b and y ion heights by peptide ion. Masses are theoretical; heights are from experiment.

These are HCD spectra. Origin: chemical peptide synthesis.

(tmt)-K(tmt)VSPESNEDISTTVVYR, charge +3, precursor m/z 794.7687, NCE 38
175.119 24 y1
294.218 15 b1^2
338.182 8 y2
343.752 16 b2^2
387.268 47 b3^2
435.794 2 b4^2
437.251 8 y3
500.316 43 b5^2
536.319 6 y4
543.832 20 b6^2
600.853 26 b7^2
637.367 10 y5
665.374 20 b8^2
686.497 8 b2
722.888 100 b9^2
738.414 14 y6
773.529 10 b3
779.430 16 b10^2
822.946 7 b11^2
825.446 41 y7
923.994 1 b13^2
938.531 27 y8
999.624 4 b5
1053.557 15 y9
1086.656 2 b6
1104.594 4 b16^2
1182.600 6 y10
1200.699 1 b7
1296.643 4 y11
1383.675 7 y12
1444.768 2 b9
1512.718 1 y13
1609.770 4 y14
1696.802 1 y15

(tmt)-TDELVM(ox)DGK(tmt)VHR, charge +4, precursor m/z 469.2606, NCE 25
175.119 3 y1
275.847 2 y5^3
312.178 1 y2
363.201 9 y7^3
396.224 15 y8^3
413.266 12 y5^2
433.918 2 y9^3
446.245 5 b2
470.780 29 y6^2
544.298 100 y7^2
567.308 1 b11^3
575.287 34 b3
593.832 27 y8^2
650.374 2 y9^2
688.371 45 b4
787.440 7 b5

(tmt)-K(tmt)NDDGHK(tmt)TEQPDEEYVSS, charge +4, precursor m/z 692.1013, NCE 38
106.050 9 y1
193.082 29 y2
292.150 2 y3
294.218 2 b1^2
351.239 2 b2^2
408.753 19 b3^2
466.266 31 b4^2
494.777 3 b5^2
494.959 8 b7^3
528.642 5 b8^3
563.306 5 b6^2
571.656 32 b9^3
587.428 2 b1
614.342 77 b10^3
646.693 3 b11^3
685.035 65 b12^3
728.050 48 b13^3
741.935 7 b7^2
771.064 100 b14^3
792.459 2 b8^2
825.418 15 b15^3
856.980 8 b9^2
921.010 16 b10^2
931.525 7 b4
988.546 1 b5
1027.050 4 b12^2
1091.571 3 b13^2
1156.092 6 b14^2
1237.624 2 b15^2

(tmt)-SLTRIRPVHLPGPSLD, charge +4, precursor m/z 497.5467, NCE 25
134.045 14 y1
247.129 12 y2
430.605 2 b9^3
431.214 1 y4
468.300 8 b10^3
500.651 2 b11^3
519.658 40 b12^3
552.009 2 b13^3
581.019 100 b14^3
585.288 1 y6
618.714 26 b15^3
645.404 1 b9^2
701.946 3 b10^2
871.025 2 b14^2

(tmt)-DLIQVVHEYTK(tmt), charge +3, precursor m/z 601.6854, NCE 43
345.197 22 b1
376.276 27 y1
453.748 7 y5^2
458.281 54 b2
477.323 31 y2
517.813 4 b7^2
571.365 68 b3
582.335 4 b8^2
640.387 45 y3
699.424 100 b4
769.429 33 y4
798.492 41 b5
897.561 16 b6
906.488 13 y5
1005.557 3 y6

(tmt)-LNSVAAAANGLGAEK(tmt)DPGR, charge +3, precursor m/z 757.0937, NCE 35
175.119 20 y1
329.193 100 y3
343.254 11 b1
401.243 1 y5^2
457.297 7 b2
544.329 8 b3
643.398 10 b4
707.386 3 y12^2
714.435 14 b5
778.423 2 y14^2
785.472 11 b6
801.478 2 y5
813.942 2 y15^2
856.509 9 b7
913.530 2 b15^2
927.546 6 b8
930.521 2 y6
964.013 3 y18^2
971.044 48 b16^2
1041.589 4 b9
1048.081 5 b18^2
1058.579 9 y8
1098.610 4 b10
1171.663 2 y9
1211.695 3 b11
1228.685 4 y10
1342.728 2 y11
1413.765 2 y12
1484.802 2 y13
1626.876 2 y15